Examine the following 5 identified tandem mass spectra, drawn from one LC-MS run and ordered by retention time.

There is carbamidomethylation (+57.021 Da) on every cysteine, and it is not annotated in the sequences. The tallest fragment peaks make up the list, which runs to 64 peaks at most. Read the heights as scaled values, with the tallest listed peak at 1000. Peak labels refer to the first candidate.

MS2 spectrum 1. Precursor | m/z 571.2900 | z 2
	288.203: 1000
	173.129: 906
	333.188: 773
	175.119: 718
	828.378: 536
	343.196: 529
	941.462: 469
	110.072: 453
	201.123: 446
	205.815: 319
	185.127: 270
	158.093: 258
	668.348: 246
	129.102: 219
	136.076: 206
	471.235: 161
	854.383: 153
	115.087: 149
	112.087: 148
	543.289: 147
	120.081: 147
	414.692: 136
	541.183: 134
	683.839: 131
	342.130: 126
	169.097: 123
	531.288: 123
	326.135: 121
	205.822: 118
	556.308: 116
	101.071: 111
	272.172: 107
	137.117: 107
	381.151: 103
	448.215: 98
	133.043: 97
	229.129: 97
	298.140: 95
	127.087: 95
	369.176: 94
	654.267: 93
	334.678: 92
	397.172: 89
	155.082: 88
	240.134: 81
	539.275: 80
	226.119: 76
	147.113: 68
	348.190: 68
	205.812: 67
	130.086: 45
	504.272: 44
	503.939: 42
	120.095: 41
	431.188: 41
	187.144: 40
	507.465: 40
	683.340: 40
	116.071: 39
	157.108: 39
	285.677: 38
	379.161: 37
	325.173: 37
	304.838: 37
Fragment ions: {"immonium Q": 101.07, "immonium H": 110.07, "immonium R-NH3": 112.09, "immonium C(cam)": 133.04, "y1-H2O": 157.11, "y1-NH3": 158.09, "a2": 173.13, "y1": 175.12, "b2": 201.12, "y2": 288.20, "y5++": 334.68, "int HQD": 381.15, "y6++": 414.69, "y7++": 471.24, "y4": 531.29, "int CHQD": 541.18, "y5": 668.35, "y6": 828.38, "b7": 854.38, "y7": 941.46}
ID: TVICHQDIR (prob. 90%)
PTMs: only the fixed ones
Monoisotopic mass: 1140.5710 Da
Share of listed intensity explained: 54%
Bond coverage: 6 of 8
Precursor neutral mass: 1140.565 Da

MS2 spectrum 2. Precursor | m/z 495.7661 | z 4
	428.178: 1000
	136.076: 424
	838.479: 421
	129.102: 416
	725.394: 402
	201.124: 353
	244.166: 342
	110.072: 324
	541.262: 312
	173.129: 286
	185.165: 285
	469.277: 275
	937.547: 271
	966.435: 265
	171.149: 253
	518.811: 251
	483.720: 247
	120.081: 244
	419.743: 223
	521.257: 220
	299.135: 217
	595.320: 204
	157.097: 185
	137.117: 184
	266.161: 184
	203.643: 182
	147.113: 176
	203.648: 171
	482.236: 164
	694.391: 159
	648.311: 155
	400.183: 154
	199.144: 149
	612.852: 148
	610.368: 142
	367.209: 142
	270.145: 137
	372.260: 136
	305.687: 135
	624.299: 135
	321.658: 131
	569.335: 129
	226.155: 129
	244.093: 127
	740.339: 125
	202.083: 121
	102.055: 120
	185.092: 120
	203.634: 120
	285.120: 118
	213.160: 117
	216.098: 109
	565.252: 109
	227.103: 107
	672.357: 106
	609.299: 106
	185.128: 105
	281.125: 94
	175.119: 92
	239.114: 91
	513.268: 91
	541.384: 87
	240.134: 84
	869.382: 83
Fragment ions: {"immonium E": 102.06, "immonium H": 110.07, "y1-H2O": 129.10, "y1": 147.11, "a2": 157.10, "int VV-CO": 171.15, "int TV-CO": 173.13, "b2": 185.09, "int VI-CO": 185.17, "int VV": 199.14, "int TV": 201.12, "int SN": 202.08, "int VI": 213.16, "int TN": 216.10, "y2-H2O": 226.16, "int TH": 239.11, "int NE": 244.09, "y2": 244.17, "int HK": 266.16, "b3-H2O": 281.13, "b3": 299.14, "y5++": 305.69, "int THK": 367.21, "y3": 372.26, "a4": 400.18, "y7++": 419.74, "b4": 428.18, "y8++": 469.28, "int DTHK": 482.24, "a5": 513.27, "y9++": 518.81, "b5": 541.26, "y10++": 569.34, "y5": 610.37, "y11++": 612.85, "b6-H2O": 624.30, "y6": 725.39, "y7": 838.48, "y8": 937.55}
ID: PSNELTNSTVVIDTHKPK (prob. 99%)
PTMs: none
Monoisotopic mass: 1979.0324 Da
Share of listed intensity explained: 69%
Bond coverage: 14 of 17
Precursor neutral mass: 1979.035 Da

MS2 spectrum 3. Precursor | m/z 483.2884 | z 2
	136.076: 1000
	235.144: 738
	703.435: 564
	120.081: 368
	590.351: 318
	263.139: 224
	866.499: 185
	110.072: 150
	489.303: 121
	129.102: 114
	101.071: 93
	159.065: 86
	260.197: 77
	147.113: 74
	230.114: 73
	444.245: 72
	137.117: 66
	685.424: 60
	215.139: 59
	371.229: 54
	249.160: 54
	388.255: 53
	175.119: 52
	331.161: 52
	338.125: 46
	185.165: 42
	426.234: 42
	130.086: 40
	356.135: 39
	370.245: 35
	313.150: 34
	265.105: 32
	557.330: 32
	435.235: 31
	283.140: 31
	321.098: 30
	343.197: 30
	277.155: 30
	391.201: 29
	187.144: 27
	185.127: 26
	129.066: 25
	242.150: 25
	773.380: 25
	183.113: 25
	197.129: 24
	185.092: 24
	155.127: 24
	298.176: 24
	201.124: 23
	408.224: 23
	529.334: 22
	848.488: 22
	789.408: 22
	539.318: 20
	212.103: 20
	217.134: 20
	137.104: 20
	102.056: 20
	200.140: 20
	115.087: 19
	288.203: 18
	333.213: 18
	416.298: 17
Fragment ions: {"immonium Q": 101.07, "y1-H2O": 129.10, "y1-NH3": 130.09, "immonium Y": 136.08, "y1": 147.11, "int LT-CO": 187.14, "int LT-H2O": 197.13, "int TQ-H2O": 212.10, "int LT": 215.14, "int TQ": 230.11, "a2": 235.14, "int QL": 242.15, "int YL-CO": 249.16, "y2": 260.20, "b2": 263.14, "int YL": 277.16, "int TTQ-H2O": 313.15, "int TTQ": 331.16, "int TQL": 343.20, "y3-H2O": 370.25, "y3-NH3": 371.23, "y3": 388.26, "int LTTQ": 444.25, "y4": 489.30, "y5": 590.35, "y6-H2O": 685.42, "y6": 703.44, "y7-H2O": 848.49, "y7": 866.50}
ID: VYLTTQLK (prob. 99%)
PTMs: none
Monoisotopic mass: 964.5593 Da
Share of listed intensity explained: 74%
Bond coverage: 7 of 7
Precursor neutral mass: 964.562 Da

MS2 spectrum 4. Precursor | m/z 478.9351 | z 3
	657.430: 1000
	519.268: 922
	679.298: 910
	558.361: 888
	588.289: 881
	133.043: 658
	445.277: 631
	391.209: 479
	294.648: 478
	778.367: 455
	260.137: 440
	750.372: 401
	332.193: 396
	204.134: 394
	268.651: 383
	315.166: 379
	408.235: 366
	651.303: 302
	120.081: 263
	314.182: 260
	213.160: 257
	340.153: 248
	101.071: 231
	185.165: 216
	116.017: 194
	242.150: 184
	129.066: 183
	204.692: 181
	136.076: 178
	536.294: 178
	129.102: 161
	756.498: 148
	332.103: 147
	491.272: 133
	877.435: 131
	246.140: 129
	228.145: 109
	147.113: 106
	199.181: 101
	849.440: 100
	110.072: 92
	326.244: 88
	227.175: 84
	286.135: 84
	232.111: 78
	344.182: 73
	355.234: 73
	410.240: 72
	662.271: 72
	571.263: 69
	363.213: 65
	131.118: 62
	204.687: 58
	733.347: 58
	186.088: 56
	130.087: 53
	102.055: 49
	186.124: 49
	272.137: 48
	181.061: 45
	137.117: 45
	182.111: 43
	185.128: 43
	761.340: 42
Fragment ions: {"immonium Q": 101.07, "y1-H2O": 129.10, "y1-NH3": 130.09, "immonium C(cam)": 133.04, "immonium Y": 136.08, "y1": 147.11, "int VL-CO": 185.17, "int QG": 186.09, "y2-H2O": 186.12, "int LL-CO": 199.18, "y2": 204.13, "int VL": 213.16, "int LL": 227.18, "b2": 228.15, "int LQ": 242.15, "b4++": 260.14, "y3-H2O": 314.18, "y3-NH3": 315.17, "int VLL": 326.24, "y3": 332.19, "b5++": 340.15, "int LLQ": 355.23, "a3": 363.21, "b3": 391.21, "y4": 445.28, "a4": 491.27, "b4": 519.27, "y5": 558.36, "a5": 651.30, "y6": 657.43, "b5-NH3": 662.27, "b5": 679.30, "a6": 750.37, "y7": 756.50, "b6-NH3": 761.34, "b6": 778.37, "a7": 849.44, "b7": 877.44}
ID: RAYQCVVLLQGK (prob. 99%)
PTMs: only the fixed ones
Monoisotopic mass: 1433.7813 Da
Share of listed intensity explained: 73%
Bond coverage: 10 of 11
Precursor neutral mass: 1433.783 Da

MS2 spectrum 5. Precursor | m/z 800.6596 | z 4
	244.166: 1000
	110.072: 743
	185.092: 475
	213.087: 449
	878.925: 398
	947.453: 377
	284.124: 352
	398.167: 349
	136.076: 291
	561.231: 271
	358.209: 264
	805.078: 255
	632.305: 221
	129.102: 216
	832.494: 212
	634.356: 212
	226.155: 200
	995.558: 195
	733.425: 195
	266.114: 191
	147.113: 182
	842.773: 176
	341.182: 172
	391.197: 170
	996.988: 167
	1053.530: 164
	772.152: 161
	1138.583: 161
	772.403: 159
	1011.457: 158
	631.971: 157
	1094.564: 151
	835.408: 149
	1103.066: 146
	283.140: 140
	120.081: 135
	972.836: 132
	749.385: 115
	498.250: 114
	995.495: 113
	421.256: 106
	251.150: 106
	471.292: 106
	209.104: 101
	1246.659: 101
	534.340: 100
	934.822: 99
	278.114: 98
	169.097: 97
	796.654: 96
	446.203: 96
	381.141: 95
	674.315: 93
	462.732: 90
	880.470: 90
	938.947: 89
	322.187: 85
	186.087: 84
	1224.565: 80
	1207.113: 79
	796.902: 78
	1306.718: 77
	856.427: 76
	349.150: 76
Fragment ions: {"immonium H": 110.07, "y1-H2O": 129.10, "immonium Y": 136.08, "y1": 147.11, "int PA": 169.10, "a2": 185.09, "int AN": 186.09, "int HA": 209.10, "b2": 213.09, "y2-H2O": 226.16, "y2": 244.17, "int LH": 251.15, "b3-H2O": 266.11, "int NY": 278.11, "int PAN": 283.14, "b3": 284.12, "int LHA": 322.19, "y3-NH3": 341.18, "int ANY": 349.15, "y3": 358.21, "b4-NH3": 381.14, "int NYI": 391.20, "b4": 398.17, "int LHAV": 421.26, "int PANY": 446.20, "b8++": 462.73, "y4": 471.29, "b9++": 498.25, "b5": 561.23, "y17+++": 631.97, "y17+++ isotope": 632.31, "y5": 634.36, "b6": 674.32, "y6": 733.43, "y13++": 749.39, "y22+++": 805.08, "y7": 832.49, "y15++": 835.41, "y23+++": 842.77, "y16++": 878.93, "y24+++": 880.47, "y25+++": 934.82, "y17-NH3++": 938.95, "y17++": 947.45, "y26+++": 972.84, "b9": 995.50, "y8": 995.56, "y18++": 996.99, "y19++": 1053.53, "b10": 1094.56, "y20++": 1103.07, "y21++": 1138.58, "y22++": 1207.11, "y11": 1246.66, "b12": 1306.72}
ID: DPANYILHAVLVHSGDNHGGHYVVYLNPK (prob. 99%)
PTMs: none
Monoisotopic mass: 3198.5999 Da
Share of listed intensity explained: 91%
Bond coverage: 23 of 28
Precursor neutral mass: 3198.609 Da

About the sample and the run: Biological source: Homo sapiens. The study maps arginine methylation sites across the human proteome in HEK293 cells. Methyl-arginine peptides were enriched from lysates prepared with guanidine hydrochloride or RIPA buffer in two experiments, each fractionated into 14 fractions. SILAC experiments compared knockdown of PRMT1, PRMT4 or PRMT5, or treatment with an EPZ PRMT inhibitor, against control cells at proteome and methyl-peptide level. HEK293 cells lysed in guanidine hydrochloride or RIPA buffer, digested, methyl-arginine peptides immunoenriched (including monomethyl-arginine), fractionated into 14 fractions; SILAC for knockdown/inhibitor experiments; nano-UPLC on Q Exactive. Conditions of this sample: strain: HEK293; material: cells; method: SILAC labelling; fraction: 03. The proteins underwent trypsin digestion. These are HCD spectra.